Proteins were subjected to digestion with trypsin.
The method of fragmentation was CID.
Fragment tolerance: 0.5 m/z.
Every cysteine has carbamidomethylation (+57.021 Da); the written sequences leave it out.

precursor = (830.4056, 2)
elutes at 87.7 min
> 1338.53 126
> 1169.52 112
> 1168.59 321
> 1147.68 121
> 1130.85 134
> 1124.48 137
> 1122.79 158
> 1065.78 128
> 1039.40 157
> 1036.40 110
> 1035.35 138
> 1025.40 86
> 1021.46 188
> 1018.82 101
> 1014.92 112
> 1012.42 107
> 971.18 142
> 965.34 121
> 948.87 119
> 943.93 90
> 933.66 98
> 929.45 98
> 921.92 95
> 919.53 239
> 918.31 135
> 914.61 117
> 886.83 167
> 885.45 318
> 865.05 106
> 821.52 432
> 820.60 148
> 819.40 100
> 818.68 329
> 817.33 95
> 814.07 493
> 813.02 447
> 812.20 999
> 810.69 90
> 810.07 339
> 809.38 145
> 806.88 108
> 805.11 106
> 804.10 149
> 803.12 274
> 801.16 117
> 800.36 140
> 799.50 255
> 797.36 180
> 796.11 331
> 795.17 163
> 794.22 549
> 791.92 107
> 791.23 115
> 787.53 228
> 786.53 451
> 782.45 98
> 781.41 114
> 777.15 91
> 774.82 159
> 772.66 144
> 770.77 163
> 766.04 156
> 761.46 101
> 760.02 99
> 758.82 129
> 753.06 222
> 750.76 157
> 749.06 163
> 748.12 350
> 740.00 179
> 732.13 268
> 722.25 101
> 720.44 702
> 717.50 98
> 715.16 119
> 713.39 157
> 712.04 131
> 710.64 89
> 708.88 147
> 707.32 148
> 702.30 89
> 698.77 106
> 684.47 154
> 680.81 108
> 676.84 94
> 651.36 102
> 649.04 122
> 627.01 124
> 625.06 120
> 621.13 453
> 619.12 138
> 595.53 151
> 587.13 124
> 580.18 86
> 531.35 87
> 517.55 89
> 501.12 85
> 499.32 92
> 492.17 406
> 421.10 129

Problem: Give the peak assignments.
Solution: 492.17 [y_4], 621.13 [y_5], 720.44 [y_6], 1035.35 [y_9], 1039.40 [b_9], 1168.59 [b_10], 1338.53 [b_12], 809.38 [b_7-H2O], 1021.46 [b_9-H2O], 821.52 [prec-H2O^2+], 1036.40 [y_9 isotope], 1169.52 [b_10 isotope]

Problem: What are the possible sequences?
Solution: SFQYVSDLVEGLM(ox)R
Estimated probability: 0.99

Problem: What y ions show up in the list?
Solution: y4, y5, y6 and y9.